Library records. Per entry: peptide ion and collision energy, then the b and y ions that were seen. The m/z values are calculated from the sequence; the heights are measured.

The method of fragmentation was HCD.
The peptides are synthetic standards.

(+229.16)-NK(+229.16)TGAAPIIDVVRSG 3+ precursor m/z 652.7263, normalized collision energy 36
319.172;50 "y3",
344.213;40 "b1",
351.239;90 "b2(2+)",
401.763;100 "b3(2+)",
430.274;250 "b4(2+)",
465.792;659 "b5(2+)",
478.282;90 "y9(2+)",
501.311;999 "b6(2+)",
517.309;609 "y5",
549.837;120 "b7(2+)",
606.379;500 "b8(2+)",
632.336;210 "y6",
662.921;120 "b9(2+)",
720.435;789 "b10(2+)",
745.420;250 "y7",
769.969;80 "b11(2+)",
806.983;50 "y14(2+)",
819.503;80 "b12(2+)",
858.504;100 "y8",
930.577;90 "b5",
955.557;470 "y9",
1001.614;130 "b6",
1026.594;80 "y10",
1154.653;80 "y12",
1255.700;50 "y13"

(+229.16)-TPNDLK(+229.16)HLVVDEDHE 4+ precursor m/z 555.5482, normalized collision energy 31
148.060;50 "y1",
285.119;170 "y2",
331.218;50 "b1",
400.146;80 "y3",
422.252;869 "b7(3+)",
459.947;569 "b8(3+)",
492.969;350 "b9(3+)",
521.617;160 "y11(3+)",
525.992;120 "b10(3+)",
529.189;70 "y4",
546.751;90 "y9(2+)",
564.345;999 "b6(2+)",
607.349;90 "b12(3+)",
630.325;30 "y14(3+)",
632.874;340 "b7(2+)",
644.216;90 "y5",
645.691;509 "b13(3+)",
657.341;240 "b4",
689.416;40 "b8(2+)",
691.377;10 "b14(3+)",
725.380;40 "y10(2+)",
738.951;20 "b9(2+)",
743.284;230 "y6",
770.425;10 "b5",
842.353;270 "y7",
955.437;80 "y8",
968.033;10 "b13(2+)",
1092.496;10 "y9"

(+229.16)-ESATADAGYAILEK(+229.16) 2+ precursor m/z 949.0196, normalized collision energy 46
359.213;999 "b1",
376.276;589 "y1",
446.245;839 "b2",
505.318;240 "y2",
517.282;639 "b3",
618.402;70 "y3",
689.367;190 "b5",
731.486;40 "y4",
802.524;30 "y5",
804.394;989 "b6",
875.431;230 "b7",
932.452;460 "b8",
1095.516;120 "b9",
1166.553;40 "b10"

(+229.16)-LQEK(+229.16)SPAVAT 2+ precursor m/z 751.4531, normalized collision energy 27
343.254;80 "b1",
458.261;40 "y5",
471.313;40 "b2",
522.826;130 "b5(2+)",
545.293;10 "y6",
571.353;10 "b6(2+)",
600.355;70 "b3",
606.871;430 "b7(2+)",
656.405;999 "b8(2+)",
691.924;929 "b9(2+)",
902.551;60 "y7",
957.613;30 "b4",
1031.593;30 "y8",
1044.645;70 "b5",
1159.652;70 "y9",
1212.735;10 "b7"

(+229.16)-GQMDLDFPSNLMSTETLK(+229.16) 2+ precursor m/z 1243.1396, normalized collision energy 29
376.276;260 "y1",
415.250;60 "b2",
489.360;60 "y2",
546.291;80 "b3",
590.407;150 "y3",
661.318;400 "b4",
719.450;70 "y4",
774.402;120 "b5",
820.498;60 "y5",
889.429;999 "b6",
907.530;130 "y6",
1036.497;420 "b7",
1038.570;90 "y7",
1133.550;30 "b8",
1151.654;30 "y8",
1334.625;50 "b10",
1447.709;50 "b11",
1449.782;340 "y11",
1596.850;280 "y12",
1711.877;40 "y13",
1824.961;100 "y14"

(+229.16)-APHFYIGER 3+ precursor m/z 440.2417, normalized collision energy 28
175.119;100 "y1",
268.163;999 "b3(2+)",
301.207;210 "b1",
304.162;10 "y2",
341.697;480 "b4(2+)",
361.183;240 "y3",
392.703;40 "y6(2+)",
398.260;270 "b2",
423.229;210 "b5(2+)",
461.233;10 "y7(2+)",
474.267;450 "y4",
479.771;30 "b6(2+)",
509.759;40 "y8(2+)",
535.319;480 "b3",
572.803;20 "b8(2+)",
637.330;529 "y5",
682.387;20 "b4",
784.399;270 "y6"

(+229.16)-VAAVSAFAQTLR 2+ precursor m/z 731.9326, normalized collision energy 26
175.119;330 "y1",
288.203;60 "y2",
329.239;999 "b1",
389.251;50 "y3",
400.276;430 "b2",
471.313;430 "b3",
517.309;40 "y4",
570.381;440 "b4",
588.346;190 "y5",
657.413;150 "b5",
728.450;170 "b6",
735.415;110 "y6",
806.452;150 "y7",
875.519;150 "b7",
893.484;400 "y8",
946.556;130 "b8",
992.552;250 "y9",
1063.589;300 "y10",
1074.615;110 "b9",
1134.627;729 "y11",
1175.662;60 "b10"

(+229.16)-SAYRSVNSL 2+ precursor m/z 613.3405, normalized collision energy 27
132.102;50 "y1",
219.134;470 "y2",
317.202;320 "b1",
333.177;290 "y3",
354.206;360 "b4(2+)",
388.239;200 "b2",
397.722;250 "b5(2+)",
447.256;90 "b6(2+)",
504.277;579 "b7(2+)",
547.793;999 "b8(2+)",
551.303;190 "b3",
675.378;70 "y6",
838.442;100 "y7",
909.479;170 "y8"

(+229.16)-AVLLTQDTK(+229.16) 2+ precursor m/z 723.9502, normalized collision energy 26
301.207;220 "b1",
376.276;130 "y1",
400.276;390 "b2",
477.323;999 "y2",
513.360;360 "b3",
592.350;150 "y3",
626.444;430 "b4",
727.492;200 "b5",
821.457;420 "y5",
855.550;90 "b6",
934.541;350 "y6",
970.577;879 "b7",
1047.625;360 "y7",
1146.693;180 "y8"

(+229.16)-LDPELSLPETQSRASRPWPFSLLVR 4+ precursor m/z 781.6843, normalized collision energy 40
175.119;509 "y1",
274.187;40 "y2",
343.254;210 "b1",
458.281;999 "b2",
555.334;100 "b3",
587.388;60 "y5",
634.355;190 "y16(3+)",
670.699;30 "b16(3+)",
679.391;70 "y11(2+)",
684.377;470 "b4",
709.720;100 "y18(3+)",
714.909;40 "y12(2+)",
734.456;70 "y6",
776.425;30 "y20(3+)",
797.461;200 "b5",
814.120;80 "y21(3+)",
831.509;320 "y7",
875.461;80 "b21(3+)",
884.493;320 "b6",
889.485;539 "y23(3+)",
913.155;70 "b22(3+)",
950.850;50 "b23(3+)",
983.873;40 "b24(3+)",
997.577;130 "b7",
1005.544;40 "b16(2+)",
1064.077;120 "y18(2+)",
1114.641;240 "y9",
1164.135;40 "y20(2+)",
1223.672;50 "b9"

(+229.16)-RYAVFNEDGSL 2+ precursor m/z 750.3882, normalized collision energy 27
132.102;30 "y1",
219.134;60 "y2",
276.155;10 "y3",
386.271;40 "b1",
391.182;10 "y4",
433.758;30 "b5(2+)",
490.779;40 "b6(2+)",
520.225;10 "y5",
549.335;10 "b2",
555.301;130 "b7(2+)",
612.814;999 "b8(2+)",
620.372;30 "b3",
634.268;10 "y6",
641.325;160 "b9(2+)",
684.841;420 "b10(2+)",
719.440;70 "b4",
781.336;30 "y7",
866.509;30 "b5",
980.552;20 "b6",
1109.594;30 "b7",
1224.621;30 "b8",
1281.642;20 "b9"

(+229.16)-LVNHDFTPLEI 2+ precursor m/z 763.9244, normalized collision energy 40
132.102;10 "y1",
261.145;30 "y2",
343.254;130 "b1",
374.229;10 "y3",
404.729;999 "b5(2+)",
442.323;150 "b2",
471.281;50 "y4",
478.264;120 "b6(2+)",
528.787;40 "b7(2+)",
556.366;350 "b3",
577.314;30 "b8(2+)",
693.424;70 "b4",
808.451;220 "b5",
955.520;60 "b6",
1056.568;20 "b7"

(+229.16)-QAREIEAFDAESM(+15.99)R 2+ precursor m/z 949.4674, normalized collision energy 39
175.119;845 "y1",
358.229;384 "b1",
409.186;96 "y3",
429.266;192 "b2",
514.290;115 "b7(2+)",
585.367;211 "b3",
587.825;115 "b8(2+)",
609.266;173 "y5",
645.338;999 "b9(2+)",
680.857;211 "b10(2+)",
714.410;135 "b4",
745.378;442 "b11(2+)",
788.894;192 "b12(2+)",
827.494;58 "b5",
956.536;384 "b6",
1027.573;58 "b7",
1174.642;58 "b8",
1289.669;845 "b9",
1360.706;58 "b10",
1489.748;135 "b11"